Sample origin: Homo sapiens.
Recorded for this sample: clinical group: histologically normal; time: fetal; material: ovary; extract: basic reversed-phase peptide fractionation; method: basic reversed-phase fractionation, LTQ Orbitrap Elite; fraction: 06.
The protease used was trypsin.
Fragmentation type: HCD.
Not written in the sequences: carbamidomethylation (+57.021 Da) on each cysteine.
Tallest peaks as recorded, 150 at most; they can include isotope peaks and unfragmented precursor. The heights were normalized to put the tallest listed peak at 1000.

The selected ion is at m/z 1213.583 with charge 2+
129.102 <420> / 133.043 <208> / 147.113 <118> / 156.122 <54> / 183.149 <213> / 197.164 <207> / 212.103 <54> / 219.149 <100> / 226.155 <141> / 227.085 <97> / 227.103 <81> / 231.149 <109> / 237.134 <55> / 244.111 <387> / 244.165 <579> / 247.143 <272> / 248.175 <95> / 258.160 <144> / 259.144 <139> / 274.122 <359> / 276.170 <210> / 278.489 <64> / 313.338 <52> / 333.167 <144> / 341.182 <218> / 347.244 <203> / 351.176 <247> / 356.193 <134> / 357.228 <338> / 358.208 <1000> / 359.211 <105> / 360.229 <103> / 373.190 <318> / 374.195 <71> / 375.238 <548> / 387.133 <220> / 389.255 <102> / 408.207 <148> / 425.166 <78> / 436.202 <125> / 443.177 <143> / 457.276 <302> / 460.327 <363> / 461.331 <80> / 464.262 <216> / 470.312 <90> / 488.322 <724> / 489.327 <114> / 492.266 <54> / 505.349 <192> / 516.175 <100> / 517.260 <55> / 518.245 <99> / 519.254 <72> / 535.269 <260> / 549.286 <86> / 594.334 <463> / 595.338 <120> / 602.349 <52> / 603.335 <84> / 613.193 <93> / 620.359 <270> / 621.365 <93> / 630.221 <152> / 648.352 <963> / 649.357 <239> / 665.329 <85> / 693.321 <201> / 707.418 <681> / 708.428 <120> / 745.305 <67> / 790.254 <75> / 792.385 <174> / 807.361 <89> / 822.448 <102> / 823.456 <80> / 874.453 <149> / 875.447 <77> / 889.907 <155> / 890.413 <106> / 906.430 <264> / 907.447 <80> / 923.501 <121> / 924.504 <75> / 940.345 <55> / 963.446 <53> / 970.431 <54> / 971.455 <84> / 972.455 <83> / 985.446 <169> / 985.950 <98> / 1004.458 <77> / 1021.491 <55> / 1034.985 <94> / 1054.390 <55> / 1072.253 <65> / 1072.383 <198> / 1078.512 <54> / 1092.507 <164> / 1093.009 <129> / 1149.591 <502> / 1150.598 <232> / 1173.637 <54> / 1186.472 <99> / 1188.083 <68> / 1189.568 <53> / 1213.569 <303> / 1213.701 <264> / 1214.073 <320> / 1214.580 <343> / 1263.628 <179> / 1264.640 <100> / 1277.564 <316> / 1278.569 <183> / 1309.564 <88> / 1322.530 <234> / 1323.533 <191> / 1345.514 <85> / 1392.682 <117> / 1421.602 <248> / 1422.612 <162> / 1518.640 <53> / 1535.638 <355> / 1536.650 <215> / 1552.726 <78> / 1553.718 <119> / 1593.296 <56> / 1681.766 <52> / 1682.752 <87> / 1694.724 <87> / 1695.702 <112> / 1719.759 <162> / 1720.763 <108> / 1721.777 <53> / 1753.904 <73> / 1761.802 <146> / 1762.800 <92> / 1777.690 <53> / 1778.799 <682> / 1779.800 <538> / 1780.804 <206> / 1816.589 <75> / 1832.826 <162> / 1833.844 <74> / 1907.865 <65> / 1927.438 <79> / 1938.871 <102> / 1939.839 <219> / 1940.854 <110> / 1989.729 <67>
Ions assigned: 147.113 y1; 244.165 y2; 358.208 y3; 457.276 y4; 594.334 y5; 707.418 y6; 822.448 y7; 923.501 y8; 1149.591 y10; 1263.628 y11; 1392.682 y12; 1552.726 y13; 1681.766 y14; 1778.799 y15; 889.907 y15²⁺; 276.170 b2; 375.238 b3; 488.322 b4; 648.352 b5; 874.453 b7; 1277.564 b10; 1719.759 b14; 1832.826 b15; 985.446 b16²⁺; 1034.985 b17²⁺; 129.102 y1-H2O; 226.155 y2-H2O; 341.182 y3-NH3; 1761.802 y15-NH3; 258.160 b2-H2O; 259.144 b2-NH3; 357.228 b3-H2O; 470.312 b4-H2O; 248.175 a2; 347.244 a3; 460.327 a4; 620.359 a5; 212.103 NP internal; 219.149 FV-CO internal; 227.103 PE internal; 237.134 HV internal; 247.143 FV internal; 274.122 LC internal; 351.176 HVN internal; 360.229 FVL internal; 373.190 VLC internal; 387.133 CPE internal; 443.177 PETD internal; 464.262 LHVN internal; 516.175 PECE internal; 630.221 PECEN internal; 693.321 PETDLH internal; 133.043 immonium C(cam); 359.211 y3 iso1; 374.195 VLC internal iso1; 461.331 a4 iso1; 489.327 b4 iso1; 595.338 y5 iso1; 621.365 a5 iso1; 649.357 b5 iso1; 823.456 y7 iso1; 890.413 y15²⁺ iso1; 924.504 y8 iso1; 985.950 b16²⁺ iso1; 1150.598 y10 iso1; 1264.640 y11 iso1; 1278.569 b10 iso1; 1553.718 y13 iso1; 1720.763 b14 iso1; 1721.777 b14 iso2; 1762.800 y15-NH3 iso1; 1779.800 y15 iso1; 1780.804 y15 iso2; 1833.844 b15 iso1
Proposed peptide: KFVLCPECENPETDLHVNPK
Match probability: 99%
Mods: only the fixed ones | Elemental formula: C105H164N28O34S2 | Calculated mass: 2425.1406 Da | Bonds covered: 17 of 19 | Protein match: Eukaryotic translation initiation factor 5 (EIF5, P55010) | Protein positions: 95-114 | Protein's organism: Homo sapiens | Neutral mass: 2425.151 Da